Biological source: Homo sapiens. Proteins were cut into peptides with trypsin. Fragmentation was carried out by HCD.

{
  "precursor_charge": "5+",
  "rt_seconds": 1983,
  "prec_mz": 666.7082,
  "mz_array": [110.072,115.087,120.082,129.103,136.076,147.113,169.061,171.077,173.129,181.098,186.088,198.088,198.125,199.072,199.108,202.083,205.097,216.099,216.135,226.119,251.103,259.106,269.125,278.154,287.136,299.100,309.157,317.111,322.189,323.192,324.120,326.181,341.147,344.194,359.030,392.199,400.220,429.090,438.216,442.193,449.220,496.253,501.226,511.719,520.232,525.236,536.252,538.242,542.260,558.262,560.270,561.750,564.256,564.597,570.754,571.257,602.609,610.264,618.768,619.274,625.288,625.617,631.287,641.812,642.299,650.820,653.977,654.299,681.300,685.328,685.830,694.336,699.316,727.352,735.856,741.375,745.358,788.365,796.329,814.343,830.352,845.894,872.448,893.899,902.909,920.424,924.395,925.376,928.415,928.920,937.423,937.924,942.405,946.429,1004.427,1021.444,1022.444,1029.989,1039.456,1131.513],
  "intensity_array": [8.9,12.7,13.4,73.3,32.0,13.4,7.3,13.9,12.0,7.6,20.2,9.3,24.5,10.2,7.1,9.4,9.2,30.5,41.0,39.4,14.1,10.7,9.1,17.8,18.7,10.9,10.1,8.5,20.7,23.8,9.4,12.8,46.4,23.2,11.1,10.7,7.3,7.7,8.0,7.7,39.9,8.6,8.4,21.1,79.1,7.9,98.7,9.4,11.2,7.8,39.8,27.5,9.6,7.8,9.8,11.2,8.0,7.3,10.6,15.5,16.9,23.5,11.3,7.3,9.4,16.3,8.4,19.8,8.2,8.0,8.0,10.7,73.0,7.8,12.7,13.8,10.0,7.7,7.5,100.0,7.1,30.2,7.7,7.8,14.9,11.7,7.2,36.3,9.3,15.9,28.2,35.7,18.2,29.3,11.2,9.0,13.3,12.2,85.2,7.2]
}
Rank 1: SKQSEPSKHSGFSTSDNSIANTPQDYSGNMK (confidence 99%)
Formula: C137H213N41O54S
Intensity explained: 78%
Protein match: Phosphatidylinositol-3-phosphate phosphatase MTMR7 (MTMR7, Q9Y216)
Species: Homo sapiens
Residues whose order the peaks leave open: S1-K2, S4-E5, P6-K8, H9-F12, T14-D16, I19-N21
Peak assignments:
110.072 Imm-H
120.082 Imm-F
129.103 y1-H2O
136.076 Imm-Y
147.113 y1
186.088 internal-AN
198.088 internal-QS-H2O
198.125 b2-H2O
199.108 b2-NH3
202.083 internal-NS
205.097 internal-GF
216.099 internal-QS
216.135 b2
226.119 internal-PQ
251.103 internal-YS
259.106 internal-SGN
269.125 internal-ANT-H2O
278.154 y2
287.136 internal-ANT
299.100 internal-SDN-H2O
317.111 internal-SDN
326.181 b3-H2O
341.147 internal-PQD
344.194 b3
392.199 y3
400.220 internal-IANT
442.193 internal-QSEP
449.220 y4
496.253 b9-H2O(2+)
511.719 y9-NH3(2+)
520.232 y9(2+)
536.252 y5
542.260 b5-H2O
560.270 b5
561.750 y10-H2O(2+)
570.754 y10(2+)
571.257 y10(2+) iso1
618.768 y11-H2O(2+)
619.274 y11-H2O(2+) iso1
631.287 b18(3+)
641.812 b12-H2O(2+)
650.820 b12(2+)
681.300 y6-H2O
685.328 b13-H2O(2+)
685.830 b13-NH3(2+)
694.336 b13(2+)
699.316 y6
735.856 b14-H2O(2+)
796.329 y7-H2O
814.343 y7
845.894 b16(2+)
872.448 b8
893.899 b17-H2O(2+)
902.909 b17(2+)
924.395 y8-H2O
925.376 y8-NH3
937.423 b18-H2O(2+)
937.924 b18-NH3(2+)
942.405 y8
946.429 b18(2+)
1021.444 y9-H2O
1039.456 y9